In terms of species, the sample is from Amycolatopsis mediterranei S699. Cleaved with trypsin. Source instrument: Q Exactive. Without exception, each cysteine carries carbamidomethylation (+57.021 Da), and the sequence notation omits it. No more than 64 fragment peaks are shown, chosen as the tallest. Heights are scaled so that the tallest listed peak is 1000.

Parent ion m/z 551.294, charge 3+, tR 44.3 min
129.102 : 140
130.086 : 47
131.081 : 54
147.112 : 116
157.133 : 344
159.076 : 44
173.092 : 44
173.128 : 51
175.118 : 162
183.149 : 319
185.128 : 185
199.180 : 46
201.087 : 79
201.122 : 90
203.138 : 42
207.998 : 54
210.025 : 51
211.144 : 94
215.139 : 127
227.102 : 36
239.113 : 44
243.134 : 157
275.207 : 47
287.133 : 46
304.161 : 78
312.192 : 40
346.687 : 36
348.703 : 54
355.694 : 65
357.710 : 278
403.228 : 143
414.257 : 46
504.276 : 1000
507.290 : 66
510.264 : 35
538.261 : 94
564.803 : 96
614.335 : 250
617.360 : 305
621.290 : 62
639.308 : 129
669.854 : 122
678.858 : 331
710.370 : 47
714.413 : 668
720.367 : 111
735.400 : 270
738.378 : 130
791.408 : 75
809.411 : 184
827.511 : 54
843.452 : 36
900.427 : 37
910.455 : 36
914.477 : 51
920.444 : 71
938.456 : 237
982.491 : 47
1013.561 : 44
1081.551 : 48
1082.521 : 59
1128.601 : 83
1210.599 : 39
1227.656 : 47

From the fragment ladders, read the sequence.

Taking the precursor at m/z 551.294 with its charge of 3+, we get a neutral mass of 1650.860 Da.

For the y series, read from the C-terminus and start from water plus a proton (19.018):
y1 175.118: +156.100 = R
y2 304.161: +129.043 = E
y3 403.228: +99.067 = V
y4 504.276: +101.048 = T
y5 617.360: +113.084 = L/I
y6 714.413: +97.053 = P
y7 843.452: +129.039 = E
y9 1013.561: +170.109 = maybe A + V, or G + L/I; order not shown
From the end of the y ladder to the whole peptide (MH+): 638.31 = a gap that this step does not resolve

Start at 1.007 (a proton) and follow the b series from the N-terminus:
b2 159.076: +158.069 = maybe A + S, or G + T; order not shown
b ion 538.261: +379.185 = a gap that this step does not resolve
b ion 639.308: +101.047 = T
b ion 738.378: +99.070 = V
b ion 809.411: +71.033 = A
b ion 938.456: +129.045 = E

These singly charged ions give only part of the sequence: (158.069 Da)(379.185 Da)TVAEPLTVER. Leu and Ile weigh the same, so both are written L.

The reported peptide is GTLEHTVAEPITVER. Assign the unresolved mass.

Gap 158.069 -> GT (158.069)
Gap 379.185 -> LEH (379.186)
Peptide mass: 1650.858 Da (calculated).

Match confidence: very strong
Annotation: y1 +R 175.118, y2 +E 304.161, y3 +V 403.228, y4 +T 504.276, y5 +I 617.360, y6 +P 714.413, y6^2+ 357.710, y7 +E 843.452, y9 +VA 1013.561, b2 +GT 159.076, b5 +LEH 538.261, b6 +T 639.308, b7 +V 738.378, b8 +A 809.411, b9 +E 938.456, y2-NH3 287.133, y6-H2O^2+ 348.703, b7-H2O 720.367, b8-H2O 791.408, b9-H2O 920.444, a2 131.081, a5 510.264, a9 910.455, internal AE-CO 173.092, internal TV-CO 173.128, internal PI-CO 183.149, internal AE 201.087, internal TV 201.122, internal PI 211.144, internal TL 215.139, internal EP 227.102, internal HT 239.113, internal LE 243.134, internal PIT 312.192